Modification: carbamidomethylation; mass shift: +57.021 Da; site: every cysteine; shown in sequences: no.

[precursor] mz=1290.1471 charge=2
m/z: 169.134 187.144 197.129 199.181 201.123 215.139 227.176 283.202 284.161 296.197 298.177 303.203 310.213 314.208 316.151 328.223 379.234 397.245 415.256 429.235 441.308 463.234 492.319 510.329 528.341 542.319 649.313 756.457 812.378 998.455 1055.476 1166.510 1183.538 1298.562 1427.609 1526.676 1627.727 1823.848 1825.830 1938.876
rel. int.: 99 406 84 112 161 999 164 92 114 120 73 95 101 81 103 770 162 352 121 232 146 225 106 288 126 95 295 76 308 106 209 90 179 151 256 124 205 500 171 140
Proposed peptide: TLILSLDPVTVEDQGWYWCGVK
Chance of being right: 99%
Formula: C119H179N27O35S | Calculated mass: 2578.2778 Da | Matched intensity: 88% | Bonds covered: 17 of 21 | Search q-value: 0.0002 | Source protein: Polymeric immunoglobulin receptor (PIGR, A0A8V1ACV0) | Precursor neutral mass: 2578.280 Da | Order taken from the database: T1-L2, P8-V9, G20-K22
Ion assignments:
303.203  y3
463.234  y4
649.313  y5
812.378  y6
998.455  y7
1055.476  y8
1183.538  y9
1298.562  y10
1427.609  y11
1526.676  y12
1627.727  y13
1823.848  y15
1938.876  y16
215.139  b2
328.223  b3
441.308  b4
528.341  b5
756.457  b7
1166.510  y9-NH3
197.129  b2-H2O
310.213  b3-H2O
510.329  b5-H2O
187.144  a2
199.181  int. LI-CO
201.123  int. LS
227.176  int. LI
296.197  int. ILS-H2O
298.177  int. PVT
314.208  int. ILS
316.151  int. SLD
397.245  int. PVTV
429.235  int. LSLD

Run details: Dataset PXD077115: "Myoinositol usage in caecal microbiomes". Organism: Gallus gallus. Sample conditions: material: enrichment culture cell pellet from caecal digesta; treatment: 13C-labelled myo-inositol, 1 mM; dose: 1 mM; time: 8 hour incubation; medium: anaerobic minimal medium, 39 °C. Digestion of the proteins employed trypsin. Precursors were fragmented using HCD; instrument: Q Exactive HF.